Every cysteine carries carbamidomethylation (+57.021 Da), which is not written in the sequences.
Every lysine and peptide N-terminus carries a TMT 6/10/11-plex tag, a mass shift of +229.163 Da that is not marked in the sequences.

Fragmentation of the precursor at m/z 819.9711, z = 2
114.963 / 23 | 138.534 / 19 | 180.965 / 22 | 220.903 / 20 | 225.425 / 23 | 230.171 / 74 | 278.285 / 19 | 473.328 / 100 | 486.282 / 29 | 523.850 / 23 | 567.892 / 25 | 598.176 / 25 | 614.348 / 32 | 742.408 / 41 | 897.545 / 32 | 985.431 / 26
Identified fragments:
m/z 473.33: y2
m/z 897.55: y6
m/z 486.28: b2
m/z 614.35: b3
m/z 742.41: b4
m/z 230.17: tag ion
Sequence: QQQQPAQQPK
ID confidence: 0.70
Could also be: none
Precursor neutral mass: 1637.928 Da

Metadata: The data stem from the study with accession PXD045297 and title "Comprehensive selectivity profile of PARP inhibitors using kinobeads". The sample is from Homo sapiens. Proteolysis: trypsin.